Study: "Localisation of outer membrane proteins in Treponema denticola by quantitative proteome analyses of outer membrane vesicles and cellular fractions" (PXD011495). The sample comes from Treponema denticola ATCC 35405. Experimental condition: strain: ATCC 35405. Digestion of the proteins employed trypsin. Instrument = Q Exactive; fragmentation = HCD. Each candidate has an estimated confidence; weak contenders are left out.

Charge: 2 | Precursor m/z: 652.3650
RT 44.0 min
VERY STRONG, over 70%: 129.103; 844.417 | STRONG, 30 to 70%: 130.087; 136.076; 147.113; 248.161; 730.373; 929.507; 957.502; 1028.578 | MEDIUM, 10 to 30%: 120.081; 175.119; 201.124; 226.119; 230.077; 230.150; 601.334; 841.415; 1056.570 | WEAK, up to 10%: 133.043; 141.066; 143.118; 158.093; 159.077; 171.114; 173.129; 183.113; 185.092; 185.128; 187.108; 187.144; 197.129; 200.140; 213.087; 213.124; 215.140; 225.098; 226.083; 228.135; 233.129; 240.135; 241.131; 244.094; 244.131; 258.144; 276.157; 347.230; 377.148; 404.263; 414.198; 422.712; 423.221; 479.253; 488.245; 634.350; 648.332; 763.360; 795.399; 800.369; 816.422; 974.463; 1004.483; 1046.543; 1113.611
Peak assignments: y1-H2O 129.103, y1-NH3 130.087, y1 147.113, VT-CO internal 173.129, VT-H2O internal 183.113, TI-CO internal 187.144, TI-H2O internal 197.129, NL-CO internal 200.140, VT internal 201.124, TI internal 215.140, EN-H2O internal 226.083, NL internal 228.135, y2-H2O 230.150, b2-NH3 241.131, EN internal 244.094, y2 248.161, y3 347.230, b7-NH3^2 414.198, b7^2 422.712, b8^2 479.253, b4 488.245, b5 601.334, b6 730.373, a7 816.422, b7 844.417, a8 929.507, b8 957.502, a9 1028.578, b9 1056.570
Best match: TRETIENLVTK
Certainty: very high
Modified residues: none
Formula: C55H98N16O20
Theoretical neutral mass: 1302.7143 Da
Error: +0.9 ppm
Explained intensity: 72%
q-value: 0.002
Source protein: DUF4349 domain-containing protein (TDE_2679, Q73J96)
Position in protein: 92-102
Species: Treponema denticola